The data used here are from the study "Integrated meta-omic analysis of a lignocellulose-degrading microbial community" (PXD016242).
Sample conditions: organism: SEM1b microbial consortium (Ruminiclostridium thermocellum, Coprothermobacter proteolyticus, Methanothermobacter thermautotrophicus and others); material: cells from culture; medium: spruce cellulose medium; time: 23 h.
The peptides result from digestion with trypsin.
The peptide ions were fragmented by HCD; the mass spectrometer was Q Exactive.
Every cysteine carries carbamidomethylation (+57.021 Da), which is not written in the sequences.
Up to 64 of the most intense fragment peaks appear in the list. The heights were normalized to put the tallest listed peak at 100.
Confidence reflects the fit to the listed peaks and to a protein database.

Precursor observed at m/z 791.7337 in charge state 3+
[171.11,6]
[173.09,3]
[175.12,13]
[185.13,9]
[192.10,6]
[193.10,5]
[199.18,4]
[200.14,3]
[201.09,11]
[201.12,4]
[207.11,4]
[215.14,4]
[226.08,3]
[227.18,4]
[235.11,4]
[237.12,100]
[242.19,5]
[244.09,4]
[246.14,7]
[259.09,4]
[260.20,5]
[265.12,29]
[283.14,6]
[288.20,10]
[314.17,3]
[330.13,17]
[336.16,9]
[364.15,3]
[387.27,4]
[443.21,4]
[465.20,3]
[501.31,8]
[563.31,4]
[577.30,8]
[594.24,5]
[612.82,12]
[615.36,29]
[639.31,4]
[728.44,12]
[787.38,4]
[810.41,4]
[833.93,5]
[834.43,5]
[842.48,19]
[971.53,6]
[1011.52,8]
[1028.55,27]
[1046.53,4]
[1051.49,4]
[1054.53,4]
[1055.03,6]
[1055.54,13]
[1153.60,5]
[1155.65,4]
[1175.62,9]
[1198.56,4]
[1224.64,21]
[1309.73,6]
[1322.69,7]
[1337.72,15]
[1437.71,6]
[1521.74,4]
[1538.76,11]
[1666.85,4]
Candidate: TYAEEIKTDFFGENLNNVLR
Confidence in the match: 0.99
Modifications: none
Chemical formula: C106H161N27O35
Calculated mass: 2372.1648 Da
Error: +6.1 ppm
Matched intensity: 73%
Source protein: Glycogen synthase (glgA, A3DC42)
Taxon: Acetivibrio thermocellus
Neutral mass: 2372.179 Da
Ions assigned:
173.09  internal AE-CO
175.12  y1+
201.09  internal AE
207.11  internal YA-CO
226.08  internal EN-H2O
235.11  internal YA
237.12  a2+
242.19  internal IK
244.09  internal EN
259.09  internal EE
265.12  b2+
288.20  y2+
330.13  internal AEE
336.16  b3+
364.15  internal YAE
387.27  y3+
443.21  internal AEEI
465.20  b4+
501.31  y4+
594.24  b5+
615.36  y5+
728.44  y6+
833.93  y14++
834.43  y14++ iso1
842.48  y7+
971.53  y8+
1011.52  y9-NH3+
1028.55  y9+
1046.53  y18-NH3++
1051.49  b9+
1055.03  y18++
1055.54  y18++ iso1
1175.62  y10+
1198.56  b10+
1322.69  y11+
1437.71  y12+
1521.74  y13-NH3+
1538.76  y13+
1666.85  y14+